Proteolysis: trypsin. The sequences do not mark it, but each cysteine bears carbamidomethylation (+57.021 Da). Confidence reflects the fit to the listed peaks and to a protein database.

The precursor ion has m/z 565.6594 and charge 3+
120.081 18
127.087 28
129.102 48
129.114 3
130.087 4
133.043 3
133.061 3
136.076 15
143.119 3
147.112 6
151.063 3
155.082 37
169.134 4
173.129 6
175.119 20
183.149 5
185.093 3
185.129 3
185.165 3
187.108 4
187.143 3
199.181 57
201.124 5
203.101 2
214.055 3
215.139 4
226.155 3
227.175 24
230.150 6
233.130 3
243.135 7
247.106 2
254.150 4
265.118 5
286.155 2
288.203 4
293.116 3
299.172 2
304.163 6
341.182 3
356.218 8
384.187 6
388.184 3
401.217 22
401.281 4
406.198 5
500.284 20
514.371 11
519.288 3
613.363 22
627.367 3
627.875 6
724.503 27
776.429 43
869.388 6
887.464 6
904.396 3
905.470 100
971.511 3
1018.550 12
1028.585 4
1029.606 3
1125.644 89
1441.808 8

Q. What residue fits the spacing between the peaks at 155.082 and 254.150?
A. For a gap of 99.068, the match is valine (V), with residue mass 99.068.

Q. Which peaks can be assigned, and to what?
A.
mz,ion
175.119,y1 +R
288.203,y2 +I
401.281,y3 +L
514.371,y4 +I
724.503,y6 +PI
1028.585,y9 +GSC
1125.644,y10 +P
627.367,y11++ +K
1441.808,y13 +ST
155.082,b2 +GP
254.150,b3 +V
341.182,b4 +S
127.087,a2
226.155,a3
129.114,Imm-R
133.043,Imm-C(cam)

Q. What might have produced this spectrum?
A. GPVSTKPGSCPIILIR
Certainty: confident, 99%

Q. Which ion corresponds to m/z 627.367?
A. m/z 627.367 is identified as y11++, representing the last 11 residues (KPGSCPIILIR), charge 2+.

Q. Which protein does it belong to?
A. Elafin (PI3, P19957), residues 67 to 82.

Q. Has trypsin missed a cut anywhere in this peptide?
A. None.

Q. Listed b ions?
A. b2, b3 and b4.